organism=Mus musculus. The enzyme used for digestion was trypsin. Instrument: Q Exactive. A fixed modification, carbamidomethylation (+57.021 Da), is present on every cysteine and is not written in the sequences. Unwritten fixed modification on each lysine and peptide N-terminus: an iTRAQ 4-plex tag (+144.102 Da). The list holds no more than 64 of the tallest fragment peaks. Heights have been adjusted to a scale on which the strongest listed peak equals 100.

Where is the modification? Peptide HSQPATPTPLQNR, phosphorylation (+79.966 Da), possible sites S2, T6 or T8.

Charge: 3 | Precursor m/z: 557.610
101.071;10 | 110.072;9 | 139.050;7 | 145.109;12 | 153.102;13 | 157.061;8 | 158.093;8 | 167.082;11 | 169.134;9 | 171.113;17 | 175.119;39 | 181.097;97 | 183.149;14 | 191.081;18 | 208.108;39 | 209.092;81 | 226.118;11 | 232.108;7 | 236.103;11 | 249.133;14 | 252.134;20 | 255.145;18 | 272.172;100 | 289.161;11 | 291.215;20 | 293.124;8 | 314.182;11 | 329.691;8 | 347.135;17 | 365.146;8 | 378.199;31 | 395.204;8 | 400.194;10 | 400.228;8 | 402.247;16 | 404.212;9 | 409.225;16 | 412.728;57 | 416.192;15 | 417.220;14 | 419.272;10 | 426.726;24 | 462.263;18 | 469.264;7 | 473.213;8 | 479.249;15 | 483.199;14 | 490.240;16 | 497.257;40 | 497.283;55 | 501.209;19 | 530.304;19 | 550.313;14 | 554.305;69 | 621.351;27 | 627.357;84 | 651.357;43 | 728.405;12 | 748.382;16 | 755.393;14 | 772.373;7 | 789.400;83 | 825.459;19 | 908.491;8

Localization to T6 is in line with y6 at 728.405 and y7 at 825.459; localization to T8 is not. Ion evidence (b3^2+ at 249.133 and b3 at 497.257) fits T6, not S2. The modification is placed on T6, which gives HSQPAT[Phospho]PTPLQNR.

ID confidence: 99%
What each peak is:
627.357 y5
497.257 b3
175.119 y1
825.459 y7
530.304 y4
748.382 b6-98
479.249 b3-18
249.133 b3^2+
417.220 y3
728.405 y6
145.109 cleaved tag
289.161 y2
314.182 y5^2+
400.194 y3-17
101.071 Q immonium
110.072 H immonium
158.093 y1-17
908.491 y8-98
469.264 a3